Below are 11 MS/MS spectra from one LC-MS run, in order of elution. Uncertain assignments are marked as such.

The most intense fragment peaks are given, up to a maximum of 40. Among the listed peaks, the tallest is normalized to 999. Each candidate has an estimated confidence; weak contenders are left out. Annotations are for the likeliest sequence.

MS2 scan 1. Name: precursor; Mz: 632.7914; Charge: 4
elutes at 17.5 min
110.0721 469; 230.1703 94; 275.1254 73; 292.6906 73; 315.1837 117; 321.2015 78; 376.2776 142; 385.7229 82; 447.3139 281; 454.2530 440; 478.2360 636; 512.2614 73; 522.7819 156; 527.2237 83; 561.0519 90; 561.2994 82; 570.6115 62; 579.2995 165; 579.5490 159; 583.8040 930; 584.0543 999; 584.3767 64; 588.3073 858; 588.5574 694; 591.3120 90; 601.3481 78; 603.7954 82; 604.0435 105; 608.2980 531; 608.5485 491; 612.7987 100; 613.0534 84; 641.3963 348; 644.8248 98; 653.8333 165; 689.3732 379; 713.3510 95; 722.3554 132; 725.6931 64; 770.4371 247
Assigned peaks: 376.2776 y1 +K(tmt); 447.3139 y2 +A; 584.3767 y3 +H; 292.6906 y3++; 641.3963 y4 +G; 321.2015 y4++; 770.4371 y5 +E; 385.7229 y5++; 454.2530 y6++ +H; 522.7819 y7++ +H; 591.3120 y8++ +H; 689.3732 y10++ +PV; 315.1837 b4-H3PO4++; 527.2237 b7-H3PO4++; 608.2980 precursor-H3PO4++++; 110.0721 immonium H; 230.1703 cleaved tag; 608.5485 precursor-H3PO4++++ isotope
Candidate: (tmt)-SS(ph)SRPC(cam)S(ph)PVHHHEGHAK(tmt) (speculative, 35%); (tmt)-SSS(ph)RPC(cam)S(ph)PVHHHEGHAK(tmt) (speculative, 30%); (tmt)-S(ph)SSRPC(cam)S(ph)PVHHHEGHAK(tmt) (speculative, 30%)
From protein: Ubiquitin carboxyl-terminal hydrolase 20 (USP20, Q9Y2K6)

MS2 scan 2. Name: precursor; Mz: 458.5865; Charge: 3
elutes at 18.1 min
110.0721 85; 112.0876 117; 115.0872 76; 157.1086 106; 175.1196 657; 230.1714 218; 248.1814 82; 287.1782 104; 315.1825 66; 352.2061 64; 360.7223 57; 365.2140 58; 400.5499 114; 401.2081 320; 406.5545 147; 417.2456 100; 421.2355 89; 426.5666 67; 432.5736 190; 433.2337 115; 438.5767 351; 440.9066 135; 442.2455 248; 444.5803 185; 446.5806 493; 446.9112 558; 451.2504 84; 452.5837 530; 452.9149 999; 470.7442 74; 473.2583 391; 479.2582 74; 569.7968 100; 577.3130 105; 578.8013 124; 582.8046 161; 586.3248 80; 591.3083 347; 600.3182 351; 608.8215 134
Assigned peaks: 175.1196 y1 +R; 417.2456 y3 +LE; 287.1782 y4++ +R; 451.2504 y7++ +RGD; 473.2583 b3 +(tmt)-AGD; 315.1825 b4++ +R; 401.2081 b6++ +GD; 479.2582 b7++ +R; 600.3182 b9++ +LE; 157.1086 y1-H2O; 442.2455 y7-H2O++; 470.7442 b7-NH3++; 452.5837 precursor-H2O+++; 452.9149 precursor-NH3+++; 112.0876 immonium R-NH3; 230.1714 cleaved tag
Candidate: (tmt)-AGDRGDRLER (good, 95%)
Molecular formula: C52[13C]4H97N20[15N]O19
Intensity explained: 53%
From protein: Eukaryotic translation initiation factor 4 gamma 1 (EIF4G1, Q04637)
Order not fixed by the main ion series: A1-D3, G5-D6, L8-E9

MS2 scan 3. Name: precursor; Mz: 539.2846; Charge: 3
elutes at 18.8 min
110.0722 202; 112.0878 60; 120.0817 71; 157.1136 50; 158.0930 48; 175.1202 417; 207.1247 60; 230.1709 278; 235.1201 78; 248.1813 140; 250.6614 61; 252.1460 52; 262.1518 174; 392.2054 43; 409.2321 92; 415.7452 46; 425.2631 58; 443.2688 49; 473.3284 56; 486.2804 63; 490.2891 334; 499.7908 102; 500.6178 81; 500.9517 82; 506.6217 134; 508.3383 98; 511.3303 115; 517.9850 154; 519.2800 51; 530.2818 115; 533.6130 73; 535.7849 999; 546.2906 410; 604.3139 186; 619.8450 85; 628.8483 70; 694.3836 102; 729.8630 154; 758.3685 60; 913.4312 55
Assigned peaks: 175.1202 y1 +R; 409.2321 y3 +PH; 546.2906 y4 +H; 758.3685 y6 +PD; 250.6614 b3++ +(tmt)-GGR; 535.7849 b9++; 604.3139 b10++ +H; 158.0930 y1-NH3; 392.2054 y3-NH3; 694.3836 b6-NH3; 533.6130 precursor-NH3+++; 207.1247 int HP-CO; 235.1201 int HP; 110.0722 immonium H; 112.0878 immonium R-NH3; 120.0817 immonium F; 230.1709 cleaved tag
Candidate: (tmt)-GGRPGGFPDHPHR (good, 90%)
Molecular formula: C68[13C]4H107N24[15N]O18
Intensity explained: 58%
From protein: Pirin (PIR, O00625)
Order not fixed by the main ion series: G1-R3, P4-F7, P8-D9, P11-H12

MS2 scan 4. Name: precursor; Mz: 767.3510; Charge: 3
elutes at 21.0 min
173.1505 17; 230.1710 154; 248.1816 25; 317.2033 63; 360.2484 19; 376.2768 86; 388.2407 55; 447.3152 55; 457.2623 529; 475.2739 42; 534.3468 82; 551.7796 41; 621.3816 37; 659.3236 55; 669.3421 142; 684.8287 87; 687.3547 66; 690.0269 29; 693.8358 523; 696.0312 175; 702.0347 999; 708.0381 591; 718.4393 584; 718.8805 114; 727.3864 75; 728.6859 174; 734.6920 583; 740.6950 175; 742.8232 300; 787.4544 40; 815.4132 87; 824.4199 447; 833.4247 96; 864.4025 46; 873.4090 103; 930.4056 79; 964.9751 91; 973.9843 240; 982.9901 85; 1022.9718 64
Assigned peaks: 376.2768 y1 +K(tmt); 447.3152 y2 +A; 534.3468 y3 +S; 621.3816 y4 +S; 718.4393 y5 +P; 873.4090 y13++; 317.2033 b1 +(tmt)-S; 388.2407 b2 +A; 787.4544 y6-H3PO4; 824.4199 y13-H3PO4++; 864.4025 y13-H2O++; 457.2623 b3-H3PO4; 669.3421 b5-H3PO4; 551.7796 b8-H3PO4++; 659.3236 b10-H3PO4++; 742.8232 b11-H3PO4++; 360.2484 a2; 734.6920 precursor-H3PO4+++; 230.1710 cleaved tag
Candidate: (tmt)-SAS(ph)PDYNRTNS(ph)PSSAK(tmt) (good, 95%)
Molecular formula: C84[13C]8H150N24[15N]2O38P2
Intensity explained: 47%
From protein: E3 ubiquitin-protein ligase TRIP12 (TRIP12, Q14669)
Order not fixed by the main ion series: P4-S11

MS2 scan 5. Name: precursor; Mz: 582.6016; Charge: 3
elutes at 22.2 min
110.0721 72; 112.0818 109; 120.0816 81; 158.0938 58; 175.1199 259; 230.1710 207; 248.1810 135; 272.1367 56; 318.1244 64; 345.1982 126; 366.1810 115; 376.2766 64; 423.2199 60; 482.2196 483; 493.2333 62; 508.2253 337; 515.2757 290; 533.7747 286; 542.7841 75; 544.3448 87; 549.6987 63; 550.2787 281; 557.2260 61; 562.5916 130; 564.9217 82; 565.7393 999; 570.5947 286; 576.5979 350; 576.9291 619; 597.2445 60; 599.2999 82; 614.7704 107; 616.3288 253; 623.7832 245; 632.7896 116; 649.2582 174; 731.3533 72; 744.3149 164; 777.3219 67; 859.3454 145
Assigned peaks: 175.1199 y1 +R; 482.2196 y3 +FC(cam); 597.2445 y4 +D; 744.3149 y5 +F; 859.3454 y6 +D; 508.2253 y7++ +R; 565.7393 y8++ +D; 345.1982 b1 +(tmt)-D; 616.3288 b3 +RD; 731.3533 b4 +D; 366.1810 b4++; 632.7896 b8++; 158.0938 y1-NH3; 318.1244 y2-NH3; 557.2260 y8-NH3++; 599.2999 b3-NH3; 493.2333 b6-NH3++; 623.7832 b8-H2O++; 576.5979 precursor-H2O+++; 576.9291 precursor-NH3+++; 272.1367 int RD; 120.0816 immonium F; 230.1710 cleaved tag
Candidate: (tmt)-DRDDRDFDFC(cam)R (firm, 99%)
Molecular formula: C69[13C]4H109N22[15N]O25S
Intensity explained: 68%
From protein: SR-related and CTD-associated factor 8 (SCAF8, Q9UPN6)
Order not fixed by the main ion series: R2-D3, F9-C10

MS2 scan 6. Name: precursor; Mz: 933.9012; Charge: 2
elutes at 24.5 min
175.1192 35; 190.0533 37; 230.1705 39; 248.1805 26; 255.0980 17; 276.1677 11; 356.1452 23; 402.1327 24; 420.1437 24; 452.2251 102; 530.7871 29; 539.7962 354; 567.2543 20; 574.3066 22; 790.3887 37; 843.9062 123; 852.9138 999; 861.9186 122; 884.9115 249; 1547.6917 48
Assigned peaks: 175.1192 y1 +R; 452.2251 y3 +NY; 567.2543 y4 +D; 539.7962 y7++ +PGK(tmt); 190.0533 b1 +(ac)-M(ox); 420.1437 b3 +ET; 530.7871 y7-H2O++; 574.3066 y8-H3PO4++; 790.3887 y12-H3PO4++; 255.0980 b2-CH4SO; 356.1452 b3-CH4SO; 402.1327 b3-H2O; 884.9115 precursor-H3PO4++; 230.1705 cleaved tag
Candidate: (ac)-M(ox)ETMAS(ph)PGK(tmt)DNYR (firm, 99%)
Molecular formula: C71[13C]4H121N19[15N]O29PS2
Intensity explained: 43%
From protein: Importin subunit alpha-7 (KPNA6, O60684)
Order not fixed by the main ion series: E2-T3, M4-S6, P7-K9, N11-Y12

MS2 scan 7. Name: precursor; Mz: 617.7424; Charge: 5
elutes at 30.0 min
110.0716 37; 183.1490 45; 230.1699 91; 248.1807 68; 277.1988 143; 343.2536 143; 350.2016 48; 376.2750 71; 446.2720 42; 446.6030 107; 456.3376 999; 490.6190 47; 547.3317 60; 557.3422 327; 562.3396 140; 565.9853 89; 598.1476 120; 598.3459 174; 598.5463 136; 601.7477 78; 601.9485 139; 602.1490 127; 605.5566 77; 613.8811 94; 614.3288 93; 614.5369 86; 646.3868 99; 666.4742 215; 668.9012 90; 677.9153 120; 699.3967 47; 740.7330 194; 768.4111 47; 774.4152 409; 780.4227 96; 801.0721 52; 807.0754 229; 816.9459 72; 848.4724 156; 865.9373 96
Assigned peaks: 376.2750 y1 +K(tmt); 562.3396 y3 +GE; 699.3967 y4 +H; 350.2016 y4++; 557.3422 y6++ +GK(tmt); 613.8811 y7++ +L; 677.9153 y8++ +Q; 490.6190 y9+++ +D; 848.4724 y11++ +PE; 565.9853 y11+++; 807.0754 y18+++; 343.2536 b1 +(tmt)-L; 456.3376 b2 +I; 666.4742 b4 +PI; 865.9373 b14++; 668.9012 y8-H2O++; 646.3868 b11-H3PO4++; 816.9459 b14-H3PO4++; 598.1476 precursor-H3PO4^5; 110.0716 immonium H; 230.1699 cleaved tag; 598.3459 precursor-H3PO4^5 isotope; 598.5463 precursor-H3PO4^5 2nd isotope
Candidate: (tmt)-LIPITGGNARS(ph)PEDQLGK(tmt)HGEK(tmt) (good, 95%); (tmt)-LIPIT(ph)GGNARSPEDQLGK(tmt)HGEK(tmt) (speculative, 5%)
Molecular formula: C123[13C]12H226N34[15N]3O42P
Intensity explained: 66%
From protein: Protein TASOR (TASOR, Q9UK61)
Order not fixed by the main ion series: P3-I4, T5-S11, P12-E13, G17-K18, G20-E21

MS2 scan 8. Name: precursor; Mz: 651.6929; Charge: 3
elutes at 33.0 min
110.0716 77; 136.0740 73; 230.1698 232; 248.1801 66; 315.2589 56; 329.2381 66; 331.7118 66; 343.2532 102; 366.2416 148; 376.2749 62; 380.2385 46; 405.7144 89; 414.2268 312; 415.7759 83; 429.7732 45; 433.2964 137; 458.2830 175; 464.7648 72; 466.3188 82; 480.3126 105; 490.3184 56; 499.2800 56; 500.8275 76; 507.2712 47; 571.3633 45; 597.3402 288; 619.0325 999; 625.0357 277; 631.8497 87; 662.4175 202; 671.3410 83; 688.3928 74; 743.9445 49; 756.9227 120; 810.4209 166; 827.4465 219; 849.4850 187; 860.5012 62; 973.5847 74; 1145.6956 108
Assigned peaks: 827.4465 y8; 414.2268 y8++; 499.2800 y10++ +GI; 597.3402 y12++ +PV; 343.2532 b1 +(tmt)-L; 480.3126 b2 +H; 507.2712 b7++; 810.4209 y8-NH3; 405.7144 y8-NH3++; 688.3928 y14-H3PO4++; 756.9227 y15-H3PO4++; 662.4175 b4-H3PO4; 331.7118 b4-H3PO4++; 380.2385 b5-H3PO4++; 429.7732 b6-H3PO4++; 458.2830 b7-H3PO4++; 631.8497 b10-H2O++; 315.2589 a1; 619.0325 precursor-H3PO4+++; 110.0716 immonium H; 230.1698 cleaved tag
Candidate: (tmt)-LHLS(ph)PVGIPGSARPSR (good, 90%)
Molecular formula: C80[13C]4H143N25[15N]O25P
Intensity explained: 66%
From protein: Pleckstrin homology domain-containing family G member 2 (PLEKHG2, Q9H7P9)
Order not fixed by the main ion series: L3-S4, P5-V6, P9-R16

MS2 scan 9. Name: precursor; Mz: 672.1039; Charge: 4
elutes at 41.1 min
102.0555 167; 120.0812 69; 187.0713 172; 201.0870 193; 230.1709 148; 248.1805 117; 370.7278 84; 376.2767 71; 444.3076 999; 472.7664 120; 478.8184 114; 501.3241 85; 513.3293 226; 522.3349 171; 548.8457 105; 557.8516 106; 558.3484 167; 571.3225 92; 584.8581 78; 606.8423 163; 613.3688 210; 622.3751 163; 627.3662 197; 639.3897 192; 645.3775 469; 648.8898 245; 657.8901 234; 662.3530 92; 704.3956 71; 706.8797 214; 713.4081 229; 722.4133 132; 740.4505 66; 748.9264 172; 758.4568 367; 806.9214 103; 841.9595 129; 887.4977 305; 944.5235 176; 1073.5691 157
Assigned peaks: 376.2767 y1 +K(tmt); 444.3076 y4++ +PK(tmt)G; 571.3225 y6++ +SS(ph); 606.8423 y7++ +A; 706.8797 y9++ +AE; 806.9214 y11++ +AE; 501.3241 b3 +(tmt)-ASL; 558.3484 b4 +G; 645.3775 b5 +S; 758.4568 b6 +L; 887.4977 b7 +E; 944.5235 b8 +G; 1073.5691 b9 +E; 478.8184 y5-H3PO4++; 522.3349 y6-H3PO4++; 557.8516 y7-H3PO4++; 622.3751 y8-H3PO4++; 662.3530 y8-H2O++; 657.8901 y9-H3PO4++; 722.4133 y10-H3PO4++; 627.3662 b5-H2O; 740.4505 b6-H2O; 187.0713 int EG; 201.0870 int EA; 102.0555 immonium E; 230.1709 cleaved tag
Candidate: (tmt)-ASLGSLEGEAEAEASS(ph)PK(tmt)GK(tmt) (firm, 98%)
Molecular formula: C103[13C]12H193N25[15N]3O42P
Intensity explained: 72%
From protein: Neuroblast differentiation-associated protein AHNAK (AHNAK, Q09666)
Order not fixed by the main ion series: A1-L3, A10-E11, A12-E13, S15-S16, P17-G19

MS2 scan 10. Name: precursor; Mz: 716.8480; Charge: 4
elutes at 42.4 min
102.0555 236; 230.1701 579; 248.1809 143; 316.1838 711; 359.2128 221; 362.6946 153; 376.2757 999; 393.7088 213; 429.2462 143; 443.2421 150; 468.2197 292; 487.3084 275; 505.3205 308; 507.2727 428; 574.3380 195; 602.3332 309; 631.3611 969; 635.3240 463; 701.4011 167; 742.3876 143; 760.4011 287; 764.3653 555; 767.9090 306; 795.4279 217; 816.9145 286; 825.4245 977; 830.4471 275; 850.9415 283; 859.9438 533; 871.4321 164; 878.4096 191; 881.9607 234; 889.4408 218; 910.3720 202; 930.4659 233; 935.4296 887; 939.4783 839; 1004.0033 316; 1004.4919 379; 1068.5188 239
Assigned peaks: 376.2757 y1 +K(tmt); 505.3205 y2 +E; 359.2128 b1 +(tmt)-E; 635.3240 b3 +FE; 764.3653 b4 +E; 878.4096 b5 +N; 935.4296 b6 +G; 767.9090 b9++ +LEK(tmt); 825.4245 b10++ +D; 881.9607 b11++ +L; 939.4783 b12++ +D; 1004.0033 b13++ +E; 1068.5188 b14++ +E; 487.3084 y2-H2O; 574.3380 y3-H3PO4; 631.3611 y4-H3PO4; 316.1838 y4-H3PO4++; 760.4011 y5-H3PO4; 889.4408 y6-H3PO4; 795.4279 y10-H3PO4++; 859.9438 y11-H3PO4++; 816.9145 b10-NH3++; 930.4659 b12-H2O++; 602.3332 int EK(tmt)D; 701.4011 int K(tmt)DLD; 102.0555 immonium E; 230.1701 cleaved tag
Candidate: (tmt)-EFEENGLEK(tmt)DLDEEGS(ph)EK(tmt) (firm, 99%)
Molecular formula: C111[13C]12H194N24[15N]3O48P
Intensity explained: 80%
From protein: 17S U2 SnRNP complex component HTATSF1 (HTATSF1, O43719)
Order not fixed by the main ion series: F2-E3, L7-K9, G15-S16

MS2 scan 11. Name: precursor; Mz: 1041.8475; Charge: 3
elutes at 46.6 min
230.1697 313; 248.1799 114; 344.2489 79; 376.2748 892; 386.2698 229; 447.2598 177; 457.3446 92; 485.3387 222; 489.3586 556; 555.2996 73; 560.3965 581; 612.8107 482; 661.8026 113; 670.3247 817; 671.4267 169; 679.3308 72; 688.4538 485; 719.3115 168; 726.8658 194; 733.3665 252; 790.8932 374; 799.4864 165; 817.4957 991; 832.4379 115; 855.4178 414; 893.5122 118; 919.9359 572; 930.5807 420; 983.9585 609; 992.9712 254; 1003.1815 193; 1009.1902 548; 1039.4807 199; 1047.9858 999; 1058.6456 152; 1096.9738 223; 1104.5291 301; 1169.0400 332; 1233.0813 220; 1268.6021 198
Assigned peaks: 376.2748 y1 +K(tmt); 489.3586 y2 +I; 560.3965 y3 +A; 688.4538 y4 +Q; 817.4957 y5 +E; 930.5807 y6 +I; 1058.6456 y7 +Q; 386.2698 b1 +(tmt)-R; 485.3387 b2 +V; 661.8026 b10++; 719.3115 b11++ +D; 671.4267 y4-NH3; 799.4864 y5-H2O; 893.5122 b7-H3PO4; 447.2598 b7-H3PO4++; 555.2996 b9-H3PO4++; 612.8107 b10-H3PO4++; 670.3247 b11-H3PO4++; 726.8658 b12-H3PO4++; 790.8932 b13-H3PO4++; 855.4178 b14-H3PO4++; 919.9359 b15-H3PO4++; 457.3446 a2; 1009.1902 precursor-H3PO4+++; 230.1697 cleaved tag
Candidate: (tmt)-RVPGQGS(ph)SEDDLQEEEQIEQAIK(tmt) (good, 95%)
Molecular formula: C122[13C]8H214N33[15N]2O51P
Intensity explained: 69%
From protein: Secretogranin-2 (SCG2, P13521)
Order not fixed by the main ion series: P3-D10, L12-E16

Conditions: Species of origin: Homo sapiens. The study compares two structurally related multi-kinase inhibitors, foretinib and cabozantinib, in lung cancer cells to explain their different anticancer activity. This dataset holds IMAC phosphoproteomics of H1155 cells treated with either drug or DMSO in duplicate, with all six samples combined in one TMT 6-plex pool and split into fractions. Experimental condition: strain: NCI-H1155; material: cells; health: lung cancer cell line; dose: 1 µM; time: 3 h; extract: IMAC phosphopeptide enrichment; tmt channels: DMSO vehicle, foretinib, cabozantinib (duplicates each). Proteolysis: trypsin. The instrument in this experiment was Q Exactive.